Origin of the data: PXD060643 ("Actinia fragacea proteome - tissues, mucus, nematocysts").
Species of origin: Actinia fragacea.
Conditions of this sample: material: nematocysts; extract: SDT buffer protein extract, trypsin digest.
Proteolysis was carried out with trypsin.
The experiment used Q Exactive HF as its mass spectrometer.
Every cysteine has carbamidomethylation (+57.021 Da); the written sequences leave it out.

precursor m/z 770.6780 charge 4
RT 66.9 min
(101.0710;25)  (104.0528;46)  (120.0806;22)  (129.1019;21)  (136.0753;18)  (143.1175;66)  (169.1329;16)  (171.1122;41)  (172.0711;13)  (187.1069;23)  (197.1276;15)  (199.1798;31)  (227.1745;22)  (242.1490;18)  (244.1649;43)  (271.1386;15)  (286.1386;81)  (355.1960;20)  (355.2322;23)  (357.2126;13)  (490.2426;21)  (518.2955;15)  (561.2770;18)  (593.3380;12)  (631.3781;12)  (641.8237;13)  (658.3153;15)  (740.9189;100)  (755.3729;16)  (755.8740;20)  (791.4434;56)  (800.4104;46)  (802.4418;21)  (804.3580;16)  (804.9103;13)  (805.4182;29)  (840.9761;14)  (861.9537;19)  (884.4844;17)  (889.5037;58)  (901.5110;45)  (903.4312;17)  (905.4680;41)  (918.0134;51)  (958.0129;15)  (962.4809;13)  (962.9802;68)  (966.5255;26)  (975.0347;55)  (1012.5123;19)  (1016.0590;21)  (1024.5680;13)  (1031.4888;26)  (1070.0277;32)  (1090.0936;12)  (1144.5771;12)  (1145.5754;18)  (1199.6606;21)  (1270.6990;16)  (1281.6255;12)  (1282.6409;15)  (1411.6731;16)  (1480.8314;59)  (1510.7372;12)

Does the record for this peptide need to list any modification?
No, none.

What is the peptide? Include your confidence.
1. LLQYLGNVMVNGPVTPLATGLKPSKDEPK, 0.99

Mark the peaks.
244.1649	y(2)
187.1069	y(3) 2+
800.4104	y(7)
1199.6606	y(11)
1270.6990	y(12)
1480.8314	y(14)
740.9189	y(14) 2+
791.4434	y(15) 2+
840.9761	y(16) 2+
889.5037	y(17) 2+
593.3380	y(17) 3+
918.0134	y(18) 2+
975.0347	y(19) 2+
1024.5680	y(20) 2+
1090.0936	y(21) 2+
227.1745	b(2)
355.2322	b(3)
518.2955	b(4)
631.3781	b(5)
802.4418	b(7)
901.5110	b(8)
129.1019	y(1)-H2O
355.1960	y(3)-H2O
966.5255	y(19)-NH3 2+
1016.0590	y(20)-NH3 2+
884.4844	b(8)-NH3
199.1798	a(2)
169.1329	PV-CO internal
172.0711	GN internal
197.1276	PV internal
242.1490	LQ internal
271.1386	GNV internal
101.0710	immonium Q
104.0528	immonium M
136.0753	immonium Y
Probable co-eluting peptide: GLDVDSLVVEHIQVNEAPSMR/3 at m/z 770.06, with b(2) 171.1122, b(3) 286.1386, y(4) 490.2426, y(5) 561.2770, y(8) 903.4312, y(9) 1031.4888, y(10) 1144.5771, y(11) 1281.6255